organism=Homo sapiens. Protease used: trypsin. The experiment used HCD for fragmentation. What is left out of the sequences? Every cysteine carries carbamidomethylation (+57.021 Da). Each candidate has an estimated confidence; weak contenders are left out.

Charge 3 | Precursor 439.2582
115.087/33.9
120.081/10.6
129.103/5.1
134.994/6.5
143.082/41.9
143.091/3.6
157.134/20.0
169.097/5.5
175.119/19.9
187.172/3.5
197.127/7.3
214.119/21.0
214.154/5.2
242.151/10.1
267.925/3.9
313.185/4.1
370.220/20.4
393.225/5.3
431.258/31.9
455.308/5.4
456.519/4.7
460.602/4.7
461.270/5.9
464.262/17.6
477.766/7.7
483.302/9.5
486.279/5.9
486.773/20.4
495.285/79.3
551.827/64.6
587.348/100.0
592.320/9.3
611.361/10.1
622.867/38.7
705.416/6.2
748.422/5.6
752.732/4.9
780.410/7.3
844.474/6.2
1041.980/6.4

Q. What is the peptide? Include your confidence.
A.
1) AAAIQLQAAFRR: 0.99

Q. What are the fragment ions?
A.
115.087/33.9 [a_2]
120.081/10.6 [imm. F]
129.103/5.1 [?]
134.994/6.5 [?]
143.082/41.9 [b_2]
143.091/3.6 [?]
157.134/20.0 [?]
169.097/5.5 [?]
175.119/19.9 [y_1]
187.172/3.5 [?]
197.127/7.3 [?]
214.119/21.0 [b_3]
214.154/5.2 [IQ-CO internal]
242.151/10.1 [IQ internal]
267.925/3.9 [?]
313.185/4.1 [AIQ internal]
370.220/20.4 [?]
393.225/5.3 [?]
431.258/31.9 [y_7^2+]
455.308/5.4 [?]
456.519/4.7 [?]
460.602/4.7 [?]
461.270/5.9 [?]
464.262/17.6 [?]
477.766/7.7 [?]
483.302/9.5 [?]
486.279/5.9 [?]
486.773/20.4 [y_8-NH3^2+]
495.285/79.3 [y_8^2+]
551.827/64.6 [y_9^2+]
587.348/100.0 [y_10^2+]
592.320/9.3 [?]
611.361/10.1 [?]
622.867/38.7 [y_11^2+]
705.416/6.2 [?]
748.422/5.6 [y_6]
752.732/4.9 [?]
780.410/7.3 [?]
844.474/6.2 [y_7-NH3]
1041.980/6.4 [?]

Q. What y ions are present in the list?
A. y1, y6, y7, y8, y9, y10 and y11.

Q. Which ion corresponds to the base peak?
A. At m/z 587.348 the ion is y_10^2+, which denotes the last 10 residues (AIQLQAAFRR), charge 2+.

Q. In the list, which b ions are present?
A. b2 and b3.